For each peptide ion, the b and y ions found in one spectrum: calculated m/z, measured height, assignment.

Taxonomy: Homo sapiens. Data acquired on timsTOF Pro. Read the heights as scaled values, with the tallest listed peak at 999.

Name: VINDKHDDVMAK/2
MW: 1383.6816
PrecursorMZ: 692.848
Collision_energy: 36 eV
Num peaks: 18
218.15 165 y2
327.20 410 b3
349.19 496 y3
442.23 93 b4
448.26 690 y4
563.29 525 y5
570.32 79 b5
678.31 726 y6
707.38 302 b6
815.37 999 y7
822.41 208 b7
937.44 72 b8
943.47 489 y8
1036.51 417 b9
1058.49 439 y9
1167.55 446 b10
1172.54 762 y10
1285.62 201 y11

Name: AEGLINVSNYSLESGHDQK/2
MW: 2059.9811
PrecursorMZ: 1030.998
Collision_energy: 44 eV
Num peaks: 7
275.17 999 y2
371.19 684 b4
484.28 287 b5
598.32 547 b6
671.31 137 y6
800.35 999 y7
1000.47 493 y9

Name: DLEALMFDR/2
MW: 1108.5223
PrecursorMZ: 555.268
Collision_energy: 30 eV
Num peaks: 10
229.12 251 b2
290.15 195 y2
358.16 994 b3
429.20 229 b4
437.21 257 y3
542.28 335 b5
568.25 882 y4
681.34 815 y5
752.38 999 y6
881.42 290 y7